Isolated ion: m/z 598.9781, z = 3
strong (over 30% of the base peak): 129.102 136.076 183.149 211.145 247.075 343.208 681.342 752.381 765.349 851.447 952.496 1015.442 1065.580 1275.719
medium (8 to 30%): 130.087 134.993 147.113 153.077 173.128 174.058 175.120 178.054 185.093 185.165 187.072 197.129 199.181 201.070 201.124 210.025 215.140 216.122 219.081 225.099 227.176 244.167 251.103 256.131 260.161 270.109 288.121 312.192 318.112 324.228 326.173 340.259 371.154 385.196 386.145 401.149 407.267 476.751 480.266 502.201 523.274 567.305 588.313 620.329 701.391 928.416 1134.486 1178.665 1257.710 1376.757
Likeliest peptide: MDATTPLLTVANSHPAR - confident
Chemical formula: C76H127N23O25S; Precursor mass error: +1.7 ppm; Matched intensity: 64%; Cleavages seen: 14 of 16; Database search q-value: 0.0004; Taxon: Saccharomyces cerevisiae; Observed mass: 1793.912 Da
Identified fragments:
m/z 175.120: y1
m/z 343.208: y3
m/z 480.266: y4
m/z 567.305: y5
m/z 681.342: y6
m/z 752.381: y7
m/z 851.447: y8
m/z 952.496: y9
m/z 476.751: y9++
m/z 1065.580: y10
m/z 1178.665: y11
m/z 1275.719: y12
m/z 1376.757: y13
m/z 247.075: b2
m/z 318.112: b3
m/z 1257.710: y12-H2O
m/z 401.149: b4-H2O
m/z 502.201: b5-H2O
m/z 219.081: a2
m/z 173.128: TV-CO internal
m/z 183.149: PL-CO internal
m/z 187.072: DA internal
m/z 197.129: LT-H2O internal
m/z 199.181: LL-CO internal
m/z 201.124: TV internal
m/z 211.145: PL internal
m/z 215.140: LT internal
m/z 225.099: SH internal
m/z 227.176: LL internal
m/z 270.109: DAT-H2O internal
m/z 288.121: DAT internal
m/z 312.192: TPL internal
m/z 324.228: PLL internal

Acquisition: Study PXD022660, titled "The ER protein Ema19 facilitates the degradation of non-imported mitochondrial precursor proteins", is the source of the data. The study covers Chlamydomonas reinhardtii and Saccharomyces cerevisiae. Sample details: material: cell lysate; medium: full medium with 2% glucose; extract: GFP-Trap co-immunoprecipitation, on-bead tryptic digest. Enzyme: trypsin. The instrument used was Q Exactive HF. Multiply charged fragments may be listed at their singly charged m/z, since the data were charge-deconvoluted.